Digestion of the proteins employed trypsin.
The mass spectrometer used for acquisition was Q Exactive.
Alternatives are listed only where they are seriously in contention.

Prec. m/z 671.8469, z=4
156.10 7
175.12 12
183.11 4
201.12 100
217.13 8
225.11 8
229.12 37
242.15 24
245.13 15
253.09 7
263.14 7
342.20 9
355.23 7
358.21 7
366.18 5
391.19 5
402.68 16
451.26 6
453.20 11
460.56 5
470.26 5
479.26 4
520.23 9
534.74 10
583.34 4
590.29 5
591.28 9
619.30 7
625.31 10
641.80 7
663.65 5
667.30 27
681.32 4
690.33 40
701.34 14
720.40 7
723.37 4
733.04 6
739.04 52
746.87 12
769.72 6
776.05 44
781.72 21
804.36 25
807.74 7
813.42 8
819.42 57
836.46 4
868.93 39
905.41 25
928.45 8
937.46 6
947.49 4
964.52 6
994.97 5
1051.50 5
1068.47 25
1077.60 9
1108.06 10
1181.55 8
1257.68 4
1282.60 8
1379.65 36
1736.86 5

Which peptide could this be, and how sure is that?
{"DILQLLDHPFLPTLYTHFETDR": 0.99}

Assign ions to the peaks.
175.12 y1, 201.12 a2, 217.13 internal PF-CO, 229.12 b2, 242.15 internal LQ, 245.13 internal PF, 253.09 internal DH, 342.20 b3, 355.23 internal ILQ, 358.21 internal PFL, 366.18 internal LDH, 391.19 y3, 402.68 y6^2+, 453.20 y7^2+, 460.56 y11^3+, 470.26 b4, 479.26 internal LLDH, 520.23 y4, 534.74 y8^2+, 583.34 b5, 591.28 y9^2+, 625.31 y15^3+, 641.80 y10^2+, 663.65 y16^3+, 667.30 y5, 681.32 y11-H2O^2+, 690.33 y11^2+, 701.34 y17^3+, 739.04 y18^3+, 746.87 y12^2+, 781.72 y19^3+, 804.36 y6, 819.42 y20^3+, 868.93 y14^2+, 905.41 y7, 928.45 y15-H2O^2+, 937.46 y15^2+, 994.97 y16^2+, 1068.47 y8, 1108.06 y18^2+, 1181.55 y9, 1282.60 y10, 1379.65 y11, 1736.86 y14

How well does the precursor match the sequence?
m/z calculated: 671.8484. Resulting error: -2.3 ppm.

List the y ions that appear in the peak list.
y1, y3, y4, y5, y6, y7, y8, y9, y10, y11, y12, y14, y15, y16, y17, y18, y19 and y20.